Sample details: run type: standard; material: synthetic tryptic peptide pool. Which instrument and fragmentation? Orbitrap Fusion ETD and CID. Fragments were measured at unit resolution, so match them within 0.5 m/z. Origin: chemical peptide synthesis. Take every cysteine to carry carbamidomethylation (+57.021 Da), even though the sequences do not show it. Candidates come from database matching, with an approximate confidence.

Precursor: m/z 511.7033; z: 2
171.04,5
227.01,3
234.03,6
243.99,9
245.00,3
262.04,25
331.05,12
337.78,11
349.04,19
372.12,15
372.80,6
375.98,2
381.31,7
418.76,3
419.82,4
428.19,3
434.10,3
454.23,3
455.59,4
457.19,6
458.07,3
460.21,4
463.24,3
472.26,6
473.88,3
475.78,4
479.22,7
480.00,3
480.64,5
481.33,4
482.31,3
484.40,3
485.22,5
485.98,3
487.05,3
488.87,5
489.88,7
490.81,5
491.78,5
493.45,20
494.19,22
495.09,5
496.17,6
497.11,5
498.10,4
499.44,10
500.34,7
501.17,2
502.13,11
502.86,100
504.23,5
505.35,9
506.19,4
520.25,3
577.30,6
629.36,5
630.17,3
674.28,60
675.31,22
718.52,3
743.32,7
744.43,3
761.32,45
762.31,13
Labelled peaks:
463.24 y4+
520.25 y5+ +G
577.30 y6+ +G
674.28 y7+ +P
337.78 y7++
761.32 y8+ +S
262.04 b2+ +CT
349.04 b3+ +S
743.32 y8-H2O+
372.12 y8-H2O++
243.99 b2-H2O+
331.05 b3-H2O+
428.19 b4-H2O+
485.22 b5-H2O+
234.03 a2+
502.86 parent-H2O++
675.31 y7+ 13C
744.43 y8-H2O+ 13C
762.31 y8+ 13C
Peptide candidates:
1. CTSPGGSYGH (0.99)
Mods: only the fixed ones
Chemical formula: C41H59N13O16S
Mass error: -0.3 ppm
Matched intensity: 60%
Measured neutral mass: 1021.392 Da
Residues the ladder does not order: C1-T2, S7-H10